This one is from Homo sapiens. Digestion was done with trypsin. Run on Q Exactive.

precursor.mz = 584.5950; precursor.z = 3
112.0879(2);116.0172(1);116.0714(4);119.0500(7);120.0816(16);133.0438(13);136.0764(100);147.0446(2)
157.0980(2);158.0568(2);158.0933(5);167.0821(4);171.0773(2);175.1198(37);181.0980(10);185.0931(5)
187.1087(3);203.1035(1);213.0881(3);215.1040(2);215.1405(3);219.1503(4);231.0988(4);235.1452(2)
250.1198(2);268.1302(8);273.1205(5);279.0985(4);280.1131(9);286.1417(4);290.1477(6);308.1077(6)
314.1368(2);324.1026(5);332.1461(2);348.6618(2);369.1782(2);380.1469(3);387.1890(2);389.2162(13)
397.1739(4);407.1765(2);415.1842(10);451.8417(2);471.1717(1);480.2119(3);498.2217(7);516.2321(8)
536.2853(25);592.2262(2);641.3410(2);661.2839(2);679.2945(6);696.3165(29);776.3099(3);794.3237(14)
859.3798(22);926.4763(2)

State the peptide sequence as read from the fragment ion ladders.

Converting the precursor at m/z 584.5950 (3+) to neutral mass gives 1750.763 Da.

y ions: C-terminus first, starting mass water plus a proton (19.018):
y1 175.1198: +156.1020 = R
y2 290.1477: +115.0279 = D
y3 389.2162: +99.0685 = V
y4 536.2853: +147.0691 = F
y5 696.3165: +160.0312 = C(+57.02)
y6 859.3798: +163.0633 = Y
Going from the last y ion to the whole peptide (MH+): 892.39 = an unread stretch

Stepping through the b ions from the N-terminus, beginning from a proton (1.007):
b2 185.0931: +184.0858 = maybe P + S; order not shown
b3 286.1417: +101.0486 = T
b4 415.1842: +129.0425 = E
b5 516.2321: +101.0479 = T
b6 679.2945: +163.0624 = Y
b7 794.3237: +115.0292 = D

Given the precursor mass, the b ion at 794.3237 and the y ion at 859.3798 break bonds that are 99.07 apart: V

These singly charged ions give only part of the sequence: [184.0858]TETYDVYC[Carbamidomethyl]FVDR.

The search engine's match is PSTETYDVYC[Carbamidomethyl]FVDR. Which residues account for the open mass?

The gap of 184.0858 is PS, calculated 184.085.
Peptide mass: 1750.751 Da (calculated).

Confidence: 0.99
Explained peaks:
| m/z | ion |
|---|---|
| 112.0879 | imm(R-NH3) |
| 120.0816 | imm(F) |
| 133.0438 | imm(C(cam)) |
| 136.0764 | imm(Y) |
| 157.0980 | a2 |
| 158.0933 | y1-NH3 |
| 167.0821 | b2-H2O |
| 175.1198 | y1 |
| 185.0931 | b2 |
| 187.1087 | internal DV-CO |
| 203.1035 | internal TE-CO |
| 213.0881 | internal TE-H2O |
| 215.1040 | internal DV |
| 231.0988 | internal TE |
| 268.1302 | b3-H2O |
| 273.1205 | y2-NH3 |
| 279.0985 | internal YD |
| 280.1131 | internal C[Carbamidomethyl]F-CO |
| 286.1417 | b3 |
| 290.1477 | y2 |
| 308.1077 | internal C[Carbamidomethyl]F |
| 314.1368 | internal TET-H2O |
| 324.1026 | internal YC[Carbamidomethyl] |
| 332.1461 | internal TET |
| 348.6618 | y5(2+) |
| 380.1469 | internal TYD |
| 387.1890 | a4 |
| 389.2162 | y3 |
| 397.1739 | b4-H2O |
| 407.1765 | internal C[Carbamidomethyl]FV |
| 415.1842 | b4 |
| 471.1717 | internal YC[Carbamidomethyl]F |
| 498.2217 | b5-H2O |
| 516.2321 | b5 |
| 536.2853 | y4 |
| 661.2839 | b6-H2O |
| 679.2945 | b6 |
| 696.3165 | y5 |
| 776.3099 | b7-H2O |
| 794.3237 | b7 |
| 859.3798 | y6 |